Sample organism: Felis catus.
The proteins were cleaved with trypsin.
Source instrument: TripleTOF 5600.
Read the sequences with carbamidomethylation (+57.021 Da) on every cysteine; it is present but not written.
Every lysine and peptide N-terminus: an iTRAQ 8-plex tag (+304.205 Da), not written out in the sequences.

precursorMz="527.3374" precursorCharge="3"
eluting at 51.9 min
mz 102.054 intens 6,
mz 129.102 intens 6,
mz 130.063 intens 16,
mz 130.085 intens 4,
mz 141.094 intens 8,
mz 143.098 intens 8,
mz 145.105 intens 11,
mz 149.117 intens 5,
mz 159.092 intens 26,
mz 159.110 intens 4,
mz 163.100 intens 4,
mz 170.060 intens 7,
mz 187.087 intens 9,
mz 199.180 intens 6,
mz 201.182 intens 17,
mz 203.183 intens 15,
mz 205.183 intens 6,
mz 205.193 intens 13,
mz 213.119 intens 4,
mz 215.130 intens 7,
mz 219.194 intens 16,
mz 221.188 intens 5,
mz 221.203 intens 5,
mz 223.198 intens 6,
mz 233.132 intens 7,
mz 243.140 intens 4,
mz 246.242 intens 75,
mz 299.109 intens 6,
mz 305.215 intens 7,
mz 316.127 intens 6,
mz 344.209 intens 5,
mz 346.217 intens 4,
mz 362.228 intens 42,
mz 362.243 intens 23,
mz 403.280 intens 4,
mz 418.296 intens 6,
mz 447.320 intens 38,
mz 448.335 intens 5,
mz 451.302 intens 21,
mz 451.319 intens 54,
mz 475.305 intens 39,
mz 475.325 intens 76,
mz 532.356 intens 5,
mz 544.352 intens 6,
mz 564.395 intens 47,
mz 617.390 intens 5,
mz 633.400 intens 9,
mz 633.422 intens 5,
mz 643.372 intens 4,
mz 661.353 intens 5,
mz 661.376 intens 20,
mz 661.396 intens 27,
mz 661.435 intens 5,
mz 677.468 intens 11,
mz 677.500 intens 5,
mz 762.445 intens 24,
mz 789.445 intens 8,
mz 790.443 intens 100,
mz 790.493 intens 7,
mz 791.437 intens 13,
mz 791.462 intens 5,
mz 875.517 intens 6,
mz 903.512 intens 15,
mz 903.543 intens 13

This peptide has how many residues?
Peptide length = 8 residues.

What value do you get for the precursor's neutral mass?
The m/z less the proton mass (1.00728), all multiplied by 3, is 1578.990 Da.

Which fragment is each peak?
451.319: y1, 564.395: y2, 677.500: y3, 362.228: b1, 475.325: b2, 661.396: b3, 790.443: b4, 903.512: b5, 451.302: y5-18^2, 544.352: y6-18^2, 447.320: a2, 633.400: a3, 762.445: a4, 316.127: internal WE, 102.054: immonium E, 159.092: immonium W, 305.215: tag ion

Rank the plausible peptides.
1) GIWELLLK | very high